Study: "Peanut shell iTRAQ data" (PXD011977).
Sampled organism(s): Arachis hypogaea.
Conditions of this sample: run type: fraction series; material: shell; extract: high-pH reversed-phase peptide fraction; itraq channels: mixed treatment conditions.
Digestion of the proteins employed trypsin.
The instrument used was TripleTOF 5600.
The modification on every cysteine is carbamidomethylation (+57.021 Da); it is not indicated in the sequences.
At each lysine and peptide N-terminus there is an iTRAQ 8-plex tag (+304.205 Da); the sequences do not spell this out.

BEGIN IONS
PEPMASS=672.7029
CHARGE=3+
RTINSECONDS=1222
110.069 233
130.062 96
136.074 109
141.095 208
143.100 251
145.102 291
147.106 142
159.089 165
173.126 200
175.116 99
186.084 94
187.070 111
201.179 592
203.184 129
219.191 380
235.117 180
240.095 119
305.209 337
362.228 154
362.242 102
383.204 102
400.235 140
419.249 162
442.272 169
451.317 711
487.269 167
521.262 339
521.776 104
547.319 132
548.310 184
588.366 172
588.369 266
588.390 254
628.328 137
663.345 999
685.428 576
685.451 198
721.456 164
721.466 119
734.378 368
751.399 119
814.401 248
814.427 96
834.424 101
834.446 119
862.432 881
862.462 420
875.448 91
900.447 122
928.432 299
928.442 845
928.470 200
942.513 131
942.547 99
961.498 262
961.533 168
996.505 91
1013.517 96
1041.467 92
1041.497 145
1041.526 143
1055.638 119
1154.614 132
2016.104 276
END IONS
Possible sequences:
1. GWDAQVLGEAPHK [99%]
Modifications: only the fixed ones; Chemical formula: C77[13C]14H142N24[15N]2O25; Bond coverage: 10 of 12; Neutral mass: 2015.087 Da; Order not fixed by the main ion series: G8-A10
Assigned peaks:
b3: 663.345
b5: 862.432
y1: 451.317
y3: 685.428
b4: 734.378
intact tag: 305.209
prec: 2016.104
y2: 588.369
b6: 961.498
immonium H: 110.069
b2: 548.310
immonium W: 159.089
b1: 362.228
y6: 942.547